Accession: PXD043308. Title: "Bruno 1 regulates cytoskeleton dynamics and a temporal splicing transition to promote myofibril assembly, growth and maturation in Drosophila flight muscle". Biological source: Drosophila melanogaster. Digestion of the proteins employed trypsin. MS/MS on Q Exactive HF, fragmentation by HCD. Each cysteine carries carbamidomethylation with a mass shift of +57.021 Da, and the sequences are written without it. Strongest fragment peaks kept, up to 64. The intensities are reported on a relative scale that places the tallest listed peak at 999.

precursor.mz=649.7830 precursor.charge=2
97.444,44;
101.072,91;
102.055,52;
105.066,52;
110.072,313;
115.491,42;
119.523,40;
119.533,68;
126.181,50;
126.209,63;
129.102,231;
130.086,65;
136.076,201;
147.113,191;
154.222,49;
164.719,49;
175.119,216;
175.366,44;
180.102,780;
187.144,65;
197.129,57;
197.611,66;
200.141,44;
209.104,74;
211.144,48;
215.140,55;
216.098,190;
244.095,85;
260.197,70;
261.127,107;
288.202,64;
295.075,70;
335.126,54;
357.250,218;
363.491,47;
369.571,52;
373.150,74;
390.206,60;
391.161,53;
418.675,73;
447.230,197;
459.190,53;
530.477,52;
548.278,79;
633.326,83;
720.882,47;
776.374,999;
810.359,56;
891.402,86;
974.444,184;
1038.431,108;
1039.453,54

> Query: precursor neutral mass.
1297.551 Da. Working: subtract the proton mass 1.00728 from the m/z, then multiply by 2.

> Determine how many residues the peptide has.
11 residues long.

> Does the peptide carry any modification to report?
The answer is yes: oxidation on M2 and oxidation on M3.

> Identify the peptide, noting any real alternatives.
LM(ox)M(ox)DPMTGTNR
Posterior probability: 99%

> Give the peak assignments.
[(175.119, "y1"), (197.129, "b2-CH4SO"), (261.127, "b2"), (390.206, "y3"), (391.161, "int. MTGT"), (447.230, "y4"), (459.190, "b4-CH4SO"), (548.278, "y5"), (776.374, "y7"), (891.402, "y8"), (1038.431, "y9")]

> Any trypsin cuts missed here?
No, none.

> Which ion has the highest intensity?
The signal at m/z 776.374 corresponds to y7, namely the last 7 residues (PMTGTNR), charge 1+.

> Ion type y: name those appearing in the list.
y1, y3, y4, y5, y7, y8 and y9.